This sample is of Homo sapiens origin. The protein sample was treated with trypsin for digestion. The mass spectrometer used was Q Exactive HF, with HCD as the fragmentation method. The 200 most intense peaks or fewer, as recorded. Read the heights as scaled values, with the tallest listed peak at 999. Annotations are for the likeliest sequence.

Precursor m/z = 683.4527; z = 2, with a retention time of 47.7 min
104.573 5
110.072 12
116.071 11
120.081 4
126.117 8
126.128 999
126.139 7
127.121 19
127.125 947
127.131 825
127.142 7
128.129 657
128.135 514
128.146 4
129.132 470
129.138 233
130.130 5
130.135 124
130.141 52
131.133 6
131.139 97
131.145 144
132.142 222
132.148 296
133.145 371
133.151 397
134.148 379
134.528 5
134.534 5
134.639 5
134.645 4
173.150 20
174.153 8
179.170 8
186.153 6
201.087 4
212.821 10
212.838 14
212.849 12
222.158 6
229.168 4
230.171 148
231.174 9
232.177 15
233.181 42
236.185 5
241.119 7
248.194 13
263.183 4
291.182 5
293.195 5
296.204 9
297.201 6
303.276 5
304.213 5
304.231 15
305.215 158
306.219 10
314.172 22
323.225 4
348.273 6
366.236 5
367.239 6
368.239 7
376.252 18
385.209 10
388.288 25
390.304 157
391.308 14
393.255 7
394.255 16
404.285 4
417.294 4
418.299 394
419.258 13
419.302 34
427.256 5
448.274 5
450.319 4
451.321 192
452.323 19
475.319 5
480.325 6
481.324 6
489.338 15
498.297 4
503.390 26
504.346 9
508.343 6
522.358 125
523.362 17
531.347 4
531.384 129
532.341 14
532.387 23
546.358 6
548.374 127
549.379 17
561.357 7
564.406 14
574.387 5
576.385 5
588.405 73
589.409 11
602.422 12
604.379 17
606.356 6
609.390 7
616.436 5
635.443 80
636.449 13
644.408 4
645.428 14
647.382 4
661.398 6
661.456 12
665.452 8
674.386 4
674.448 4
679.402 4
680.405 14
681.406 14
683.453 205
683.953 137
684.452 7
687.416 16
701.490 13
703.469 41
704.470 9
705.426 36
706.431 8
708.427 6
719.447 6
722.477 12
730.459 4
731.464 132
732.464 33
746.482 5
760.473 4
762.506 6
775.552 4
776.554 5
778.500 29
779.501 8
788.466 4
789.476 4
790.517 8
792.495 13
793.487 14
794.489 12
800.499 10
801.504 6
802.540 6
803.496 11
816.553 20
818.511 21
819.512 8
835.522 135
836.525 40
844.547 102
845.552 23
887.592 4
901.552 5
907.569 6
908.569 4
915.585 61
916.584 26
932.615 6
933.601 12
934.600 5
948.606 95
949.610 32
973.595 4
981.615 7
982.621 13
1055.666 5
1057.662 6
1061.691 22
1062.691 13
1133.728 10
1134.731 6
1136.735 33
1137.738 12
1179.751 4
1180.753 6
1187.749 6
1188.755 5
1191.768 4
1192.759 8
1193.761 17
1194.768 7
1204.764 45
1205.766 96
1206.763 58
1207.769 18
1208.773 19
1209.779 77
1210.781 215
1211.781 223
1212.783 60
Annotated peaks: 451.32 -> y_1, 522.36 -> y_2, 635.44 -> y_3, 778.50 -> y_4, 835.52 -> y_5, 948.61 -> y_6, 418.30 -> b_1, 531.38 -> b_2, 588.41 -> b_3, 731.46 -> b_4, 844.55 -> b_5, 915.59 -> b_6, 504.35 -> y_2-H2O, 390.30 -> a_1, 503.39 -> a_2, 703.47 -> a_4, 816.55 -> a_5, 887.59 -> a_6, 674.45 -> p-H2O(2+), 683.45 -> p(2+), 201.09 -> internal GE(me), 314.17 -> internal IGE(me), 385.21 -> internal GE(me)LA, 427.26 -> internal IGE(me)L, 305.22 -> cleaved tag, 126.12 -> tag reporter, 126.13 -> tag reporter, 127.12 -> tag reporter, 127.13 -> tag reporter, 127.13 -> tag reporter, 128.13 -> tag reporter, 128.14 -> tag reporter, 129.13 -> tag reporter, 129.14 -> tag reporter, 130.13 -> tag reporter, 130.14 -> tag reporter, 130.14 -> tag reporter, 131.13 -> tag reporter, 131.14 -> tag reporter, 131.15 -> tag reporter, 132.14 -> tag reporter, 132.15 -> tag reporter, 133.15 -> tag reporter, 133.15 -> tag reporter, 134.15 -> tag reporter, 306.22 -> cleaved tag 13C, 391.31 -> a_1 13C, 419.30 -> b_1 13C, 452.32 -> y_1 13C, 523.36 -> y_2 13C, 532.39 -> b_2 13C, 589.41 -> b_3 13C, 636.45 -> y_3 13C, 683.95 -> p(2+) 13C, 684.45 -> p(2+) 13C2, 704.47 -> a_4 13C, 732.46 -> b_4 13C, 779.50 -> y_4 13C, 836.53 -> y_5 13C, 845.55 -> b_5 13C, 916.58 -> b_6 13C, 949.61 -> y_6 13C
Best match: (tmtpro)-LIGE(me)LAK(tmtpro) (confidence 90%)
Mods: a TMTpro tag on the N-terminus, methylation on E4 and a TMTpro tag on K7; Molecular formula: C51[13C]14H114N10[15N]4O16; Theoretical neutral mass: 1364.8888 Da; Error: +1.5 ppm; Backbone bonds with an ion: 6 of 6; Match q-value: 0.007; Neutral mass: 1364.891 Da